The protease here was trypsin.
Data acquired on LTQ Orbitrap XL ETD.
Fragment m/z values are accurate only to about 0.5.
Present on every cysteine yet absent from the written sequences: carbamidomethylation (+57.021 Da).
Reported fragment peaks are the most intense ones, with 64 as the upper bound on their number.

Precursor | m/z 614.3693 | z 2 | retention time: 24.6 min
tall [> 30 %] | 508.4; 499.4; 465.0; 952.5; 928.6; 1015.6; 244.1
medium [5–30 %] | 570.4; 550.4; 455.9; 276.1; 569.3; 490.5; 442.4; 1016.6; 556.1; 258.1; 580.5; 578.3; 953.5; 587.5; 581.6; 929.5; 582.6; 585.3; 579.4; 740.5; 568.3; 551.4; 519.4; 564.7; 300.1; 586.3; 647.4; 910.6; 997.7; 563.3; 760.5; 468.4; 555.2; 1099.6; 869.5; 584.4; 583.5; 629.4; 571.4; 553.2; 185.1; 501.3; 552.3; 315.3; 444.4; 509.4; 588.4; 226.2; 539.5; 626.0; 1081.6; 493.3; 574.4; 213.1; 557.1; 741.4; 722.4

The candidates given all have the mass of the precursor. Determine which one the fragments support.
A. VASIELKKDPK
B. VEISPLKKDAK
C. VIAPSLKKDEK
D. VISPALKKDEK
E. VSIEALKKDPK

It is D, VISPALKKDEK. Matches (b and y ions) = 6 for A, 2 for B, 12 for C, 15 for D and 8 for E.

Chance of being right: 99%
Assignments:
| m/z | ion |
|---|---|
| 185.1 | a2 |
| 213.1 | b2 |
| 258.1 | y2-H2O |
| 276.1 | y2 |
| 300.1 | b3 |
| 465.0 | y8++ |
| 468.4 | b5 |
| 499.4 | y9-H2O++ |
| 501.3 | y4-H2O |
| 508.4 | y9++ |
| 519.4 | y4 |
| 563.3 | b6-H2O |
| 647.4 | y5 |
| 760.5 | y6 |
| 928.6 | y8 |
| 929.5 | y8 13C |
| 952.5 | b9 |
| 953.5 | b9 13C |
| 1015.6 | y9 |
| 1016.6 | y9 13C |
| 1081.6 | b10 |